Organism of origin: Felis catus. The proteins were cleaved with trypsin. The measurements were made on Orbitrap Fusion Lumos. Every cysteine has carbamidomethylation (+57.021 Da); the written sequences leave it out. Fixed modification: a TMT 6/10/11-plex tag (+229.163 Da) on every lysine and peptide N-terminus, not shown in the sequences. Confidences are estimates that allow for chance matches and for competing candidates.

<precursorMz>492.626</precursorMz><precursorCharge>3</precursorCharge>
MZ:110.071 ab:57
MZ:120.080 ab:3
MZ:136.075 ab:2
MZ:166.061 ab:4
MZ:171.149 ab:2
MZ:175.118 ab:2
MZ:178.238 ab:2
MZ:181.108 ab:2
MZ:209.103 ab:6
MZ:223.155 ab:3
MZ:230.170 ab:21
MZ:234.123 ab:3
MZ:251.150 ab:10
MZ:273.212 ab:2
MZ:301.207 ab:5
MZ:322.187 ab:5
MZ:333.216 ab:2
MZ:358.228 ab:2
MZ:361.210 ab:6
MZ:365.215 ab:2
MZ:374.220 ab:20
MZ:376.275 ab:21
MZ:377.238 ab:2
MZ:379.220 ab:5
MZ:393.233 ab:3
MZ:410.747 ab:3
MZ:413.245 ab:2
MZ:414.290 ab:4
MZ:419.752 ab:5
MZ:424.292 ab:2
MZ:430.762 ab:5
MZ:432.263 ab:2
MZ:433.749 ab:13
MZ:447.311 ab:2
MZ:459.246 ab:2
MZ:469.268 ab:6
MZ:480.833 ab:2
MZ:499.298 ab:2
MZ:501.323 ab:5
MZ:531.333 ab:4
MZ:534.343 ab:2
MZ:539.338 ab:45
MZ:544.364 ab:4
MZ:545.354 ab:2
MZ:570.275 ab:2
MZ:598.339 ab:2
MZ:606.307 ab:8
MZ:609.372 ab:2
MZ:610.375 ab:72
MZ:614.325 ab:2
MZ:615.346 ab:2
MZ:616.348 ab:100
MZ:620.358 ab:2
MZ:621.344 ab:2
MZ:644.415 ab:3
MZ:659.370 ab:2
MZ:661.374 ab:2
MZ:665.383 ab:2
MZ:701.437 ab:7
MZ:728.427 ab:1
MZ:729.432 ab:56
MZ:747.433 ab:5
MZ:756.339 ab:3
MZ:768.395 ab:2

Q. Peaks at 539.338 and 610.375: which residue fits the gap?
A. Delta = 71.037; match: alanine (A) (residue mass 71.037).

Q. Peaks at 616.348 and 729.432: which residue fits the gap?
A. The spacing of 113.084 matches leucine or isoleucine (L/I), whose residue mass is 113.084.

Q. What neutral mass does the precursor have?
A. The expression (m/z − 1.00728) × 3 evaluates to 1474.856 Da.

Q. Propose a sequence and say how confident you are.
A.
  ALSDLHAYK (high, 99%)

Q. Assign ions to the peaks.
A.
ion	m/z
H immonium	110.071
Y immonium	136.075
internal-HA-CO	181.108
internal-HA	209.103
internal-LH-CO	223.155
whole tag	230.170
internal-LH	251.150
a1+	273.212
b1+	301.207
internal-LHA	322.187
y4++	374.220
y1+	376.275
b2+	414.290
y5++	430.762
b6++	433.749
b7++	469.268
b3+	501.323
y2+	539.338
b4-H2O+	598.339
y3+	610.375
b4+	616.348
a5+	701.437
b5+	729.432
y4+	747.433

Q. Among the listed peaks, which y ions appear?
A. y1, y2, y3, y4 and y5.

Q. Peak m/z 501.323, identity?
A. The peak at m/z 501.323 is the ion b3+, which here means the first 3 residues (ALS), charge 1+.

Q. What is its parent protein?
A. Hemoglobin subunit alpha (HBA, P07405), residues 82 to 90 (other genes whose proteins hold it: 2).